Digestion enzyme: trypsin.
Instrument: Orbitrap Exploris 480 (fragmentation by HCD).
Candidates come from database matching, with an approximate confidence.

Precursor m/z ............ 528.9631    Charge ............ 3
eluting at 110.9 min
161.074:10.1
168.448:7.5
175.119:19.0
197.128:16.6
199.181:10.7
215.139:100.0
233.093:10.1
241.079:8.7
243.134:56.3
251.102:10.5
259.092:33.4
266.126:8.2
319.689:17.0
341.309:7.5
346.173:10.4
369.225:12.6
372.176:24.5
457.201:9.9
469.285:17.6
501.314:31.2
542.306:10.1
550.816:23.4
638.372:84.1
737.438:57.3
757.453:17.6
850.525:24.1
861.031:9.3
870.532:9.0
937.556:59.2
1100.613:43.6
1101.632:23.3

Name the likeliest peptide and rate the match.
1. IEELYSLVHQVVR (confidence 99%)

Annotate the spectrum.
mz,ion
175.119,y1
215.139,a2
233.093,int(YS-H2O)
241.079,int(EE-H2O)
243.134,b2
251.102,int(YS)
259.092,int(EE)
266.126,int(HQ)
319.689,y5++
369.225,y6++
372.176,b3
469.285,y8++
501.314,y4
542.306,y9-NH3++
550.816,y9++
638.372,y5
737.438,y6
850.525,y7
937.556,y8
1100.613,y9

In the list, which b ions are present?
b2 and b3.

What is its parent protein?
Cell division protein FtsA (ftsA, Q1LIN0), residues 300 to 312.

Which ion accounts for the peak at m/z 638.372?
The peak at m/z 638.372 is y5: the last 5 residues (HQVVR), charge 1+.